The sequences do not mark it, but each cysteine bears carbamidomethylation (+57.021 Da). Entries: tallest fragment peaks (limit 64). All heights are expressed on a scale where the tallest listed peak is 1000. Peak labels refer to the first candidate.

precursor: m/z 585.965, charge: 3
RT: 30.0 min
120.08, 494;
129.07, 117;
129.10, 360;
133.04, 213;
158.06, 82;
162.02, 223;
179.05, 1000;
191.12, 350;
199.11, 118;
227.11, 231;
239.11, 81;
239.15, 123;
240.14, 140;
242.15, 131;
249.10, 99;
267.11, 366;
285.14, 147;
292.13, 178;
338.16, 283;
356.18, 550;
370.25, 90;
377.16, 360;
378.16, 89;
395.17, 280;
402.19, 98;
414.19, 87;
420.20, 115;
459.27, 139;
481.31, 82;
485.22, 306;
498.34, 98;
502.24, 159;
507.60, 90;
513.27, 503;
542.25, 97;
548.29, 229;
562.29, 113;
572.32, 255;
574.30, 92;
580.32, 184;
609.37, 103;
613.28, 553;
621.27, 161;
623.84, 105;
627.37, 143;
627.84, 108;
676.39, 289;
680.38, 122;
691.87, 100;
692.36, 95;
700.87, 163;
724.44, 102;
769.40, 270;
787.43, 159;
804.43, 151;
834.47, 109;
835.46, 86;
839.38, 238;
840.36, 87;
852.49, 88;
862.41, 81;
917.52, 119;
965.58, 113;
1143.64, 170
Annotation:
179.05	y1
292.13	y2
420.20	y3
548.29	y4
676.39	y5
917.52	y7
459.27	y7++
1143.64	y9
572.32	y9++
700.87	y11++
769.40	y12++
513.27	y12+++
562.29	y13+++
356.18	b3
485.22	b4
613.28	b5
839.38	b7
402.19	y3-H2O
787.43	y6-NH3
627.84	y10-NH3++
691.87	y11-H2O++
692.36	y11-NH3++
338.16	b3-H2O
191.12	a2
199.11	internal PE-CO
227.11	internal PE
242.15	internal LQ
249.10	internal HE-H2O
267.11	internal HE
285.14	internal FH
370.25	internal LQK
377.16	internal HEQ-H2O
395.17	internal HEQ
498.34	internal LQKK
120.08	imm(F)
133.04	imm(C(cam))
Rank 1: AFHEQPELQKKQLC [almost certain, 99%]
Mods: only the fixed ones; Molecular formula: C77H122N22O23S; Bonds covered: 11 of 13; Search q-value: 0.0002; Order not fixed by the main ion series: P6-E7, L8-Q9

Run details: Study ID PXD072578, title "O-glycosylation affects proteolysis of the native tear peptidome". Organism: Homo sapiens. Sample details: material: tear fluid; extract: endogenous peptides (10 kDa filtrate). Sample preparation did not include digestion with a protease. Note that the data were acquired on Orbitrap Eclipse with HCD fragmentation.